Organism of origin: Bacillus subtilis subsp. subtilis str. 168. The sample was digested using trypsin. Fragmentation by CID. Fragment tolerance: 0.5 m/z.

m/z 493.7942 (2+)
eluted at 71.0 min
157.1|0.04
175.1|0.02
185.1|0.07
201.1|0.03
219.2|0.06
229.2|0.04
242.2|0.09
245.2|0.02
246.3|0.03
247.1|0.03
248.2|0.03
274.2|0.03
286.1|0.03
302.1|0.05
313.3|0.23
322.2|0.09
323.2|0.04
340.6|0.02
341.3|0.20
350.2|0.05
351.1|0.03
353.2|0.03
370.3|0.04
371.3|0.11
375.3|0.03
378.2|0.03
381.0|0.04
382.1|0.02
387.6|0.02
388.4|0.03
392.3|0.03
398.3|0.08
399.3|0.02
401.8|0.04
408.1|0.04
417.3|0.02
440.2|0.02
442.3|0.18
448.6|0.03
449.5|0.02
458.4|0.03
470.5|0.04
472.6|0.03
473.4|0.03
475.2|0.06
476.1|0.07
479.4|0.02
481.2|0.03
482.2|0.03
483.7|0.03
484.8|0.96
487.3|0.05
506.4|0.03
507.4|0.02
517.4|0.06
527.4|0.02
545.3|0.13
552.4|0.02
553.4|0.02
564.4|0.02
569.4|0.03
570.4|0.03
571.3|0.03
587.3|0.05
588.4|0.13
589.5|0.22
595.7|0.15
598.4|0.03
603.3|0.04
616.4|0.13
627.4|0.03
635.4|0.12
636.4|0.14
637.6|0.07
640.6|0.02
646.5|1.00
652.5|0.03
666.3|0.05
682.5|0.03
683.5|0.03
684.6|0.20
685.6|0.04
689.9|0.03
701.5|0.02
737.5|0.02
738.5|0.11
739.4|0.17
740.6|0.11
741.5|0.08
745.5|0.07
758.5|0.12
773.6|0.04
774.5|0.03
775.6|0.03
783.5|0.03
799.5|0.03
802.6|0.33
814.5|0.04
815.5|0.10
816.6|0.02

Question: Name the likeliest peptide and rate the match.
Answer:
  ALGVGFAPVR: 99%

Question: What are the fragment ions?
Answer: {"y6": 646.5, "prec-H2O++": 484.8, "y8": 802.6, "a4": 313.3, "y5": 589.5, "b4": 341.3, "y4": 442.3, "a7": 588.4, "b6": 545.3, "b7": 616.4, "y3": 371.3, "b3": 242.2, "b5": 398.3, "y7": 745.5, "b2": 185.1, "y2": 274.2, "y3-H2O": 353.2, "b6-H2O": 527.4, "y1": 175.1, "b5 M+1": 399.3}